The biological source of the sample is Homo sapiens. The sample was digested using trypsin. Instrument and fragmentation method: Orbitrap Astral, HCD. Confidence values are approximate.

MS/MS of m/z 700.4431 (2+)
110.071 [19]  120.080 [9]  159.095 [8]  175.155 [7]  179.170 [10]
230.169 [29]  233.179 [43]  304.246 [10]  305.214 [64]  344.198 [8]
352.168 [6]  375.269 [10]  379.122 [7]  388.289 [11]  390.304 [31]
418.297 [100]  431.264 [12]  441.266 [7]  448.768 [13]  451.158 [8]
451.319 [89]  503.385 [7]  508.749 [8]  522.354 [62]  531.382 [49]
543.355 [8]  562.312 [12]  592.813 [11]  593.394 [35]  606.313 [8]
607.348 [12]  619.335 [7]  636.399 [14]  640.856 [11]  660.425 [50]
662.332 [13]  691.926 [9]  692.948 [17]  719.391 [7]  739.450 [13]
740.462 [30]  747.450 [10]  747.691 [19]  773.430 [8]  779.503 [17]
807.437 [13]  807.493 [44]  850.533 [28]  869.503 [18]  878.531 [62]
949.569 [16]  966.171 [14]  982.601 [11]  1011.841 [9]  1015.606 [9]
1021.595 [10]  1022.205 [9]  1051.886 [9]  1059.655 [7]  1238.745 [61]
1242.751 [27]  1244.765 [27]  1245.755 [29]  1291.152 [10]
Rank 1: (+304.21)-LLEFAAK(+304.21) (99%)
Modified residues: a TMTpro tag on the N-terminus and a TMTpro tag on K7
Error: -1.1 ppm
Matched intensity: 53%
Cleavages seen: 6 of 6
Protein: Long-chain-fatty-acid--CoA ligase 6 (ACSL6, Q9UKU0)
Location: 389-395
Species: Homo sapiens
Neutral mass: 1398.872 Da
Order not shown by the fragments: none
Labelled peaks: b1 at 418.297; y1 at 451.319; tag ion at 305.214; b5 at 878.531; y2 at 522.354; b3 at 660.425; b2 at 531.382; b4 at 807.493; y3 at 593.394; a1 at 390.304; y4 at 740.462; a5 at 850.533; y5 at 869.503; a4 at 779.503; b6 at 949.569; F immonium at 120.080; prec-NH3²⁺ at 691.926; a2 at 503.385